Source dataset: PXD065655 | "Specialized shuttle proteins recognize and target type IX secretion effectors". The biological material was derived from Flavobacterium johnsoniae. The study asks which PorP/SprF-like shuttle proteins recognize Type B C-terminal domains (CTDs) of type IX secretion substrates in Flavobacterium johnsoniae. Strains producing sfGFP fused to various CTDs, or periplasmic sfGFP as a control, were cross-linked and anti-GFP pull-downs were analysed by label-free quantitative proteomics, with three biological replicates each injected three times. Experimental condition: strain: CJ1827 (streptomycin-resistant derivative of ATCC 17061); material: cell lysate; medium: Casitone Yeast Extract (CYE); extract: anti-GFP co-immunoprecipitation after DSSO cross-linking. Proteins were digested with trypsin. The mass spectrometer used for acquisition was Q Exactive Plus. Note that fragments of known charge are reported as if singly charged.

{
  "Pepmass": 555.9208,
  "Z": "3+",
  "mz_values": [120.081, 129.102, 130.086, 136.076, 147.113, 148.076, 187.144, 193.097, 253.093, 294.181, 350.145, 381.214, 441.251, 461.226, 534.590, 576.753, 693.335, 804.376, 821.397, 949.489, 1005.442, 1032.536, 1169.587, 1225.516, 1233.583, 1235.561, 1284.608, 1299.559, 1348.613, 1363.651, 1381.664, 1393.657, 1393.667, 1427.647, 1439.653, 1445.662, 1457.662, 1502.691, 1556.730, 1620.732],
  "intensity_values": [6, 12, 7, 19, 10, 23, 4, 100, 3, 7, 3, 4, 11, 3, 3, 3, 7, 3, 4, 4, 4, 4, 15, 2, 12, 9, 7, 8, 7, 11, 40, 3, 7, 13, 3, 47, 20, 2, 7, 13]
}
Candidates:
1. (cam)-YPDHM(ox)KQHDFFK [about even]
2. YPD(cam)HM(ox)KQHDFFK [less likely]
Precursor neutral mass: 1664.741 Da
Assigned peaks under the best match: imm. F = 120.081, y1-H2O = 129.102, y1-NH3 = 130.086, imm. Y = 136.076, y1 = 147.113, a1 = 193.097, int DH = 253.093, y2 = 294.181, int PDH = 350.145, y3 = 441.251, parent-CH4SO(3+) = 534.590, y5 = 693.335, y6 = 821.397, y7 = 949.489, y9-CH4SO = 1169.587, b9 = 1225.516, y9 = 1233.583, y10-CH4SO = 1284.608, y10 = 1348.613, y11-CH4SO = 1381.664, y11-H2O = 1427.647, y11 = 1445.662